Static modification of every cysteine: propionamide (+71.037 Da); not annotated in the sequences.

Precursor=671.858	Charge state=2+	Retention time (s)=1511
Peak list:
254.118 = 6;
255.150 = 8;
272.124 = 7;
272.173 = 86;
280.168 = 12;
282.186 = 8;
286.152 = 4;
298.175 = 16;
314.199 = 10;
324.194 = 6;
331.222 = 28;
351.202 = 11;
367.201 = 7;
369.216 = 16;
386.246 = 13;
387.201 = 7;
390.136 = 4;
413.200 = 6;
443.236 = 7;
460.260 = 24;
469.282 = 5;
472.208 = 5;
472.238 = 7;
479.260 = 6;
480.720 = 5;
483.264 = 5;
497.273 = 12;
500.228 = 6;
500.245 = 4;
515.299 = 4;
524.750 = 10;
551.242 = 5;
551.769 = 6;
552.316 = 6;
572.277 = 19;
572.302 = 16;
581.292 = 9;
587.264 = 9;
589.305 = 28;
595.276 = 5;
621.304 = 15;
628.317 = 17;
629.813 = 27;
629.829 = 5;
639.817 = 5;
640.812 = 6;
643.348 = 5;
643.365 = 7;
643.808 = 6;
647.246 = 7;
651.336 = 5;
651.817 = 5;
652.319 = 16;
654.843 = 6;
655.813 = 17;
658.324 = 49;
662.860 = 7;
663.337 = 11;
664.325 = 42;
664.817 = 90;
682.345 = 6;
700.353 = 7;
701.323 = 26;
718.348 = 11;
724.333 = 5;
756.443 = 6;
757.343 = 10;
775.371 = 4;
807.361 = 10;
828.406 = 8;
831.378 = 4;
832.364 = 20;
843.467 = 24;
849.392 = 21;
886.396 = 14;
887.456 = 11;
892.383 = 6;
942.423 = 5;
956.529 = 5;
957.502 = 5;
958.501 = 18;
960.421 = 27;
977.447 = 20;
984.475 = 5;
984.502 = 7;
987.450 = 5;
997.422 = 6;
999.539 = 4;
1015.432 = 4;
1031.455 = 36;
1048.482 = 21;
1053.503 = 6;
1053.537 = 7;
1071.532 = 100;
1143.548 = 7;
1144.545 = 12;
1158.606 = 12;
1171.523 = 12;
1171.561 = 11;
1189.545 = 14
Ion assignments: 254.118 is b3-H2O, 255.150 is y2-NH3, 272.124 is b3, 272.173 is y2, 280.168 is PSI-H2O internal, 298.175 is PSI internal, 367.201 is b4-H2O, 387.201 is y3, 472.238 is a5, 500.228 is b5, 515.299 is y4, 587.264 is b6, 643.348 is y5, 662.860 is p-H2O^2+, 663.337 is p-NH3^2+, 682.345 is b7-H2O, 700.353 is b7, 756.443 is y6, 828.406 is b8, 843.467 is y7, 958.501 is y8, 1053.537 is b10-H2O, 1071.532 is b10, 1158.606 is y10
Putative peptide: SPSIDSIQKDPR
Assignment confidence: high, 99%
Alternative assignments: n/a
Monoisotopic mass: 1341.6888 Da; Intensity explained: 29%; Measured neutral mass: 1341.701 Da; Residues the ladder does not order: S1-P2, P11-R12

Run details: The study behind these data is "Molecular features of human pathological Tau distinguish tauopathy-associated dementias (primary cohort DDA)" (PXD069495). The sample was obtained from Homo sapiens. The peptides come from proteins digested with trypsin. The instrument used was timsTOF Pro.